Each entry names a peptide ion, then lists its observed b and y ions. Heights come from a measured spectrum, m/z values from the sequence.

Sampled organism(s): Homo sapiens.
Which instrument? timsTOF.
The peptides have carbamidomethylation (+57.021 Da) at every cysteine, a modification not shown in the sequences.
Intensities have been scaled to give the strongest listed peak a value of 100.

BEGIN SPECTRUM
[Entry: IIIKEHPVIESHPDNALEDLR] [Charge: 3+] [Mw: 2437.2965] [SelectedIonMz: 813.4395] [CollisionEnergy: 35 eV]
M/Z Height label
468.354 89 b_4
590.291 100 y_10 2+
597.397 53 b_5
633.807 59 y_11 2+
734.456 42 b_6
852.931 42 y_15 2+
861.962 89 b_15 2+
985.982 77 y_17 2+
1018.544 67 b_18 2+
1042.516 57 y_9
1050.029 64 y_18 2+
1076.058 75 b_19 2+
1106.572 71 y_19 2+
1396.795 36 b_12
END SPECTRUM

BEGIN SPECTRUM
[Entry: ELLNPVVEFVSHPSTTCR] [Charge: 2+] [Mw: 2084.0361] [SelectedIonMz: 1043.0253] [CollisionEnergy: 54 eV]
M/Z Height label
243.134 11 b_2
356.218 36 b_3
436.197 15 y_3
470.261 28 b_4
537.245 24 y_4
567.314 21 b_5
624.277 18 y_5
666.382 25 b_6
721.330 100 y_6
765.451 3 b_7
858.389 47 y_7
894.493 9 b_8
945.421 28 y_8
1041.562 15 b_9
1044.489 21 y_9
1140.630 9 b_10
1191.557 27 y_10
1227.662 15 b_11
1320.600 6 y_11
1419.669 7 y_12
1518.737 12 y_13
1615.790 7 y_14
END SPECTRUM

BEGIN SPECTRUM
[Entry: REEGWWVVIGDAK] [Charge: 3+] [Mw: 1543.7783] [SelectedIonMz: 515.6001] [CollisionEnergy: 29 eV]
M/Z Height label
218.150 33 y_2
333.177 30 y_3
351.213 39 y_7 2+
390.198 42 y_4
415.194 47 b_3
422.690 51 b_6 2+
472.215 81 b_4
472.225 69 b_7 2+
503.282 65 y_5
602.351 81 y_6
630.325 31 y_11 2+
658.294 100 b_5
701.419 33 y_7
844.374 34 b_6
943.442 40 b_7
END SPECTRUM

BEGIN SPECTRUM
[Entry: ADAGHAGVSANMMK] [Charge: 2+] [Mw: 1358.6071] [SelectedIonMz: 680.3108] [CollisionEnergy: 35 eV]
M/Z Height label
452.189 54 b_5
523.237 62 y_4
594.274 56 y_5
679.316 55 b_8
681.306 100 y_6
766.348 40 b_9
837.385 65 b_10
837.396 49 y_8
908.433 48 y_9
951.428 25 b_11
1082.468 70 b_12
1102.513 47 y_11
END SPECTRUM

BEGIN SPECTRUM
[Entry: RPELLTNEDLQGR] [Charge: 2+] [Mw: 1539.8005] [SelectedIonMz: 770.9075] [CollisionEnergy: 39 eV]
M/Z Height label
360.199 82 y_3
473.283 100 y_4
496.288 40 b_4
588.310 46 y_5
609.372 61 b_5
710.420 36 b_6
824.462 49 b_7
932.443 53 y_8
953.505 62 b_8
1045.527 73 y_9
1068.532 67 b_9
1158.611 43 y_10
END SPECTRUM

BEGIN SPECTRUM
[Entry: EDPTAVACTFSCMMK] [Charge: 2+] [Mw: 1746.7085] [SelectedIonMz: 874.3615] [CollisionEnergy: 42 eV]
M/Z Height label
278.153 41 y_2
409.194 40 y_3
443.177 38 b_4
514.214 100 b_5
569.224 40 y_4
613.283 96 b_6
656.256 86 y_5
684.320 41 b_7
803.325 18 y_6
904.373 83 y_7
945.398 43 b_9
1064.403 50 y_8
1092.467 20 b_10
1135.440 46 y_9
1234.509 37 y_10
1305.546 32 y_11
1406.594 6 y_12
1503.646 62 y_13
END SPECTRUM

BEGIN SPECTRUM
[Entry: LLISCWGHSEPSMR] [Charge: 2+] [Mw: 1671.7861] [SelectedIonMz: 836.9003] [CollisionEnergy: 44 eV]
M/Z Height label
227.175 94 b_2
306.159 62 y_2
340.259 62 b_3
427.292 49 b_4
490.244 88 y_4
587.322 41 b_5
619.287 25 y_5
706.319 100 y_6
830.423 67 b_7
843.378 48 y_7
900.399 45 y_8
967.482 38 b_8
1086.479 40 y_9
1183.556 21 b_10
1246.509 54 y_10
END SPECTRUM

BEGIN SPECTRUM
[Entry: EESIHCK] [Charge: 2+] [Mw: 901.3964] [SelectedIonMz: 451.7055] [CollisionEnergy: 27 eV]
M/Z Height label
307.143 76 y_2
346.124 100 b_3
444.202 61 y_3
557.286 67 y_4
644.318 81 y_5
773.361 71 y_6
END SPECTRUM

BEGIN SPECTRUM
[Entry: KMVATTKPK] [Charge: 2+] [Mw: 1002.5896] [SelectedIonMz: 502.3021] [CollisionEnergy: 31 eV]
M/Z Height label
244.166 100 y_2
359.211 43 b_3
372.261 67 y_3
430.248 49 b_4
473.308 20 y_4
531.296 28 b_5
574.356 15 y_5
632.344 58 b_6
645.393 72 y_6
744.461 48 y_7
760.439 29 b_7
857.491 34 b_8
875.502 46 y_8
END SPECTRUM